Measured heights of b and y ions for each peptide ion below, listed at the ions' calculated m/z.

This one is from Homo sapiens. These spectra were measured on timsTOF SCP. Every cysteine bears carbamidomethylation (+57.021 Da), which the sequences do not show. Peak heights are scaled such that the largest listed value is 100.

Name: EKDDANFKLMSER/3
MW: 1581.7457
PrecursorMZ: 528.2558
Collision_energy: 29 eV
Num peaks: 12
382.2102 86 y(6)^2
391.1936 46 y(3)
488.1987 19 b(4)
512.7659 76 y(8)^2
522.2341 85 y(4)
548.2844 66 y(9)^2
605.7979 100 y(10)^2
635.3181 85 y(5)
663.3113 39 y(11)^2
763.4131 19 y(6)
820.3472 46 b(7)
910.4815 53 y(7)

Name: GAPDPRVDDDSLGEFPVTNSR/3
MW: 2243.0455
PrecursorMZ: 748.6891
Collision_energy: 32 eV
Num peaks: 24
262.1510 18 y(2)
337.1850 70 y(6)^2
341.1456 27 b(4)
376.1939 13 y(3)
410.7192 63 y(7)^2
438.1983 17 b(5)
475.2405 23 y(8)^2
477.2416 40 y(4)
560.2933 25 y(10)^2
563.2440 20 b(11)^2
576.3100 29 y(5)
594.2994 23 b(6)
603.8093 16 y(11)^2
648.2968 25 b(13)^2
673.3628 100 y(6)
712.8181 29 b(14)^2
786.3522 30 b(15)^2
820.4312 31 y(7)
949.4738 18 y(8)
952.4609 33 y(17)^2
1006.4952 18 y(9)
1058.5007 19 y(19)^2
1119.5793 12 y(10)
1125.4807 23 b(11)

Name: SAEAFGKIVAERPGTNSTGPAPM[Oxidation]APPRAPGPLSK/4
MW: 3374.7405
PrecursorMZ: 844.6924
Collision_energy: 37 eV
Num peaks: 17
234.1448 78 y(2)
288.1190 55 b(3)
359.1561 96 b(4)
444.2816 46 y(4)
506.2245 58 b(5)
510.3035 100 y(10)^2
545.8220 60 y(11)^2
563.2460 69 b(6)
598.3559 23 y(6)
630.3408 42 b(12)^2
667.8661 38 y(13)^2
757.9017 72 b(15)^2
804.4250 80 b(8)
858.4392 47 b(17)^2
974.5306 36 b(10)
1059.0441 45 y(22)^2
1201.6158 19 y(24)^2

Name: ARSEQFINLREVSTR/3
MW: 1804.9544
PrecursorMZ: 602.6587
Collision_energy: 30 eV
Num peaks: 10
315.1775 44 b(3)
444.2201 26 b(4)
572.2787 67 b(5)
617.8488 42 y(10)^2
681.8781 24 y(11)^2
719.3471 55 b(6)
746.3994 100 y(12)^2
747.4108 16 y(6)
765.9048 42 b(13)^2
789.9153 24 y(13)^2

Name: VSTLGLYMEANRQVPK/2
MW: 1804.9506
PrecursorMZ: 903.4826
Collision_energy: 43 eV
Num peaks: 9
244.1656 49 y(2)
288.1554 97 b(3)
571.3450 100 b(6)
627.3937 40 y(5)
734.4083 92 b(7)
741.4366 47 y(6)
812.4737 12 y(7)
941.5163 23 y(8)
1072.5568 29 y(9)

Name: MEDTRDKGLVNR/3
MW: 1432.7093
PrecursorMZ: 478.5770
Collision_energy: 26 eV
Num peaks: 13
261.0904 23 b(2)
343.7190 32 y(6)^2
388.2303 57 y(3)
479.2831 22 y(8)^2
501.3144 22 y(4)
529.8069 83 y(9)^2
558.3358 47 y(5)
587.3204 38 y(10)^2
651.8417 100 y(11)^2
686.4308 21 y(6)
748.2930 25 b(6)
801.4577 27 y(7)
876.3880 16 b(7)